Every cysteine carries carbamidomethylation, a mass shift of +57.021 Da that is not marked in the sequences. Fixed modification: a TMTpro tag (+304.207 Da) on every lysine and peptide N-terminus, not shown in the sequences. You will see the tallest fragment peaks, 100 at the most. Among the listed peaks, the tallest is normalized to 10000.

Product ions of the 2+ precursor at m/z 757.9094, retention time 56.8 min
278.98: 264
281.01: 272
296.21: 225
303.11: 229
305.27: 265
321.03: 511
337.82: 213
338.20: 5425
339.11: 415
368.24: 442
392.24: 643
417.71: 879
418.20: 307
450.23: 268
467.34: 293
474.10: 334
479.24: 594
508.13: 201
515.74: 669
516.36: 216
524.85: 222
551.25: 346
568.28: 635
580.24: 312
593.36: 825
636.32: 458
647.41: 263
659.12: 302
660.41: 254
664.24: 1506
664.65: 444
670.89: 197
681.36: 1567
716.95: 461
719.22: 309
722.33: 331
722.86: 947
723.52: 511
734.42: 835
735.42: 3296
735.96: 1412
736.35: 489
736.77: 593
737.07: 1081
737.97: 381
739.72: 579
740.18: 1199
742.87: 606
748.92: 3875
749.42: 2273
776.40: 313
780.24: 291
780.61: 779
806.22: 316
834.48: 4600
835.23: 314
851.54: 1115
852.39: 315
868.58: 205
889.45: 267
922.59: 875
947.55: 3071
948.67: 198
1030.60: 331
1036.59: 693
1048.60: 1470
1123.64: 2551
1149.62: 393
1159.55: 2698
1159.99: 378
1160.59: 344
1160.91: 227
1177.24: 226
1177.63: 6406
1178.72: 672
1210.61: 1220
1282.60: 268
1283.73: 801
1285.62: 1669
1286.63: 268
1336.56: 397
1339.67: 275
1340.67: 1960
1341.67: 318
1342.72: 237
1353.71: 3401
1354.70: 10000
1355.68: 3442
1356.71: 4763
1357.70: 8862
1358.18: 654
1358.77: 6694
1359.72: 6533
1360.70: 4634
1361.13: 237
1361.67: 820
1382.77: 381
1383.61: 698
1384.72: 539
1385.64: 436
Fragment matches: 338.20 y2, 467.34 y3, 568.28 y4, 681.36 y5, 851.54 y7, 922.59 y8, 1036.59 y9, 1123.64 y10, 392.24 b1, 479.24 b2, 593.36 b3, 735.42 b5, 834.48 b6, 947.55 b7, 1048.60 b8, 1177.63 b9, 1340.67 b10, 450.23 y3-NH3, 551.25 y4-NH3, 647.41 b4-NH3, 1030.60 b8-H2O, 1159.55 b9-H2O, 636.32 a4, 1149.62 a9, 664.24 b4 or y5-NH3, 748.92 p-H2O(2+), 852.39 y7+i, 948.67 b7+i, 1178.72 b9+i, 1341.67 b10+i
Interpretation: SSNAAVLTEYR (prob. 99%)
Modified residues: only the fixed ones | Bond coverage: 10 of 10 | From protein: Large ribosomal subunit protein uL10 (rplJ, A0ABY3WEV8) | Neutral mass: 1513.804 Da | Order not shown by the fragments: none

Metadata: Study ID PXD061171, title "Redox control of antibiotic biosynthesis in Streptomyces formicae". The sample was prepared from Streptomyces formicae. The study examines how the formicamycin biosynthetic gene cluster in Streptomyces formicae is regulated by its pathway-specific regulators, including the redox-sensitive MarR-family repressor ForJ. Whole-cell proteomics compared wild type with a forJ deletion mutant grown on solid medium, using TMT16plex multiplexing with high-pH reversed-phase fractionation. Recorded for this sample: material: whole-cell biomass; medium: SFM agar; time: 5 days growth. The sample was digested using trypsin. Note that the data were acquired on Orbitrap Eclipse with CID fragmentation. Fragment tolerance: 0.5 m/z.